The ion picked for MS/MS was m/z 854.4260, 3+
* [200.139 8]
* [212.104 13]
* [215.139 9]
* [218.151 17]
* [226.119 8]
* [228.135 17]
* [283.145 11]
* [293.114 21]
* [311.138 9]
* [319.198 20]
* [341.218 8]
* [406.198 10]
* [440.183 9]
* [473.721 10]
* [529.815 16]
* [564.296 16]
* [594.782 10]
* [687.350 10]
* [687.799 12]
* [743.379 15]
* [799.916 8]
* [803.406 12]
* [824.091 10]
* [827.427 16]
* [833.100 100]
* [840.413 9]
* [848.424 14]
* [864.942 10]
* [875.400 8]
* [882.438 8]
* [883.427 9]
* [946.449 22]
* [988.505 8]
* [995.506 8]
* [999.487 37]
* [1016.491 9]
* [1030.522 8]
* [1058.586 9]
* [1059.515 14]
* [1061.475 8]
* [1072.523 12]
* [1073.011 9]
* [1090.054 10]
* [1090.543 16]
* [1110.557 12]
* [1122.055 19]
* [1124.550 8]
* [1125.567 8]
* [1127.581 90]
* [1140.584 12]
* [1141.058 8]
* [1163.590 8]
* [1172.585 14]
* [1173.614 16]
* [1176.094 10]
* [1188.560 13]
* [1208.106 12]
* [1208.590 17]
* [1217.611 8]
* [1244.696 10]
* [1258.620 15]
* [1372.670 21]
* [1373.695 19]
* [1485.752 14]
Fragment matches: 200.139 is y2-H2O; 218.151 is y2; 319.198 is y3; 473.721 is b8^2; 529.815 is y9^2; 594.782 is b10^2; 743.379 is y13-NH3^2; 799.916 is y14-NH3^2; 833.100 is p-CH4SO^3; 848.424 is p-H2O^3; 875.400 is b7; 882.438 is b8-CH4SO; 946.449 is b8; 1059.515 is b9; 1072.523 is b18^2; 1122.055 is b19^2; 1163.590 is b20-H2O^2; 1172.585 is b20^2; 1188.560 is b10; 1208.106 is b21^2; 1244.696 is y11; 1485.752 is y13-NH3
Call: M(+15.99)LAEREEALEEADELERLVTAK [90%]
Mods: oxidation on M1; Calculated mass: 2560.2690 Da; Mass error: -5.0 ppm; Share of listed intensity explained: 39%; Bonds covered: 10 of 21; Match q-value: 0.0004; Protein: Nucleolar protein 12 (Nol12, Q8BG17); Protein positions: 72-93; Taxon: Mus musculus; Observed mass: 2560.256 Da

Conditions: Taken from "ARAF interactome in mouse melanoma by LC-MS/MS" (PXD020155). Sample from Mus musculus. The sample: strain: NRAS-mutated mouse melanoma cells; material: cultured melanoma cells; medium: HAM F-12 with 10% fetal bovine serum; extract: anti-ARAF immunoprecipitation, on-bead tryptic digest. Proteolysis was carried out with trypsin. Run on Q Exactive HF-X, fragmented with HCD.